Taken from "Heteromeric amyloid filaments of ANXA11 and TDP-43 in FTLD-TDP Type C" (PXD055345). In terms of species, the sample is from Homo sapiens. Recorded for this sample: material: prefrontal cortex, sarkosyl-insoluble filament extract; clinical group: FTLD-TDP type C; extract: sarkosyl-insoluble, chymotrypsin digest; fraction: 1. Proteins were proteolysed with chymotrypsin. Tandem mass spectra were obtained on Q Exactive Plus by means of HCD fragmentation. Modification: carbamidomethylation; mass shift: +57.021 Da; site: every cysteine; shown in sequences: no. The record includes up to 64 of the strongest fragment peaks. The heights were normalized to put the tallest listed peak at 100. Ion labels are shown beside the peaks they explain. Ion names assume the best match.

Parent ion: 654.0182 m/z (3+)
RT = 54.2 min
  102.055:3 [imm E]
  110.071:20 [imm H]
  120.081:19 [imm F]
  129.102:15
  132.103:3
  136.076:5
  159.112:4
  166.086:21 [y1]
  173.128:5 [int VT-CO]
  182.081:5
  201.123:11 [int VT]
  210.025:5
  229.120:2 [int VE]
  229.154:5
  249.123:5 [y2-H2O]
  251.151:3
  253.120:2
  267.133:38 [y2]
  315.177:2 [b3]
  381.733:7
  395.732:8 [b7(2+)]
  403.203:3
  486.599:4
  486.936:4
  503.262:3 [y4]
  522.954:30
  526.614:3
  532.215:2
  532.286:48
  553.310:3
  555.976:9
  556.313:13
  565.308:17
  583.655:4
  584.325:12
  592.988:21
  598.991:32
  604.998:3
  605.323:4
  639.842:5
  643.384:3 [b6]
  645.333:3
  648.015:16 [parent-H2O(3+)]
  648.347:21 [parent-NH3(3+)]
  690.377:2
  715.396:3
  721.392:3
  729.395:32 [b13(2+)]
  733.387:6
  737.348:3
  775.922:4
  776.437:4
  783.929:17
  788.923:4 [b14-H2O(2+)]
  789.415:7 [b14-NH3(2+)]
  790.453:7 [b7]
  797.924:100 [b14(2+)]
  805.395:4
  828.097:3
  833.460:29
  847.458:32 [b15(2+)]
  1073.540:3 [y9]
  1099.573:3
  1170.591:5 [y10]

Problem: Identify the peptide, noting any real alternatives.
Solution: ASRTKVFPGERVEHVTF (confidence 0.99)

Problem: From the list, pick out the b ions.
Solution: b3, b6, b7, b13, b14 and b15.

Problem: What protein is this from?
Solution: Synaptic vesicle glycoprotein 2A (SV2A, Q7L0J3), residues 481 to 497.

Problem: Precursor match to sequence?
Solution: Compared with the calculated m/z (654.0182), the error amounts to +0.1 ppm.

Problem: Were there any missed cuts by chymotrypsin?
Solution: Count: 0.